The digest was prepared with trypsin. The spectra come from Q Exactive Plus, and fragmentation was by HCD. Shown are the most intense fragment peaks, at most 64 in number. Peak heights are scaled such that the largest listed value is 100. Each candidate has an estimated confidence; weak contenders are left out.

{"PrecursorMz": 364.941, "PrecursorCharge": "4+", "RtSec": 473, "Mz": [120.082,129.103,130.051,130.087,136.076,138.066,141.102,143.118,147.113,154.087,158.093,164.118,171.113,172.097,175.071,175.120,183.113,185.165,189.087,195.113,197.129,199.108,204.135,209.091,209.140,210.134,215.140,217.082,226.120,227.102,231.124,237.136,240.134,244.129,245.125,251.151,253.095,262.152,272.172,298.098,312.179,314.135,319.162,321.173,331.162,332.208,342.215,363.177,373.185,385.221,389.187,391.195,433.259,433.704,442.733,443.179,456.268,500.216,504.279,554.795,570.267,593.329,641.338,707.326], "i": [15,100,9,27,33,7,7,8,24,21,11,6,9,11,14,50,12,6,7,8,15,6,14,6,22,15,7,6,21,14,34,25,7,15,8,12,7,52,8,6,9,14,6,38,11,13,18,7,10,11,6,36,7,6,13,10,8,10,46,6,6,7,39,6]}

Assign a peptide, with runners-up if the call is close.
KDSELDKHLESR - confident

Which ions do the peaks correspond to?
  262.152 y2+
  175.120 y1+
  504.279 y4+
  641.338 y5+
  321.173 y5++
  391.195 y3+
  226.120 b2-H2O+
  244.129 b2+
  314.135 b3-NH3+
  227.102 b2-NH3+
  442.733 y7++
  158.093 y1-NH3+
  331.162 b3+
  385.221 y6++
  443.179 b4-NH3+
  373.185 y3-H2O+
  245.125 y2-NH3+
  554.795 y9-H2O++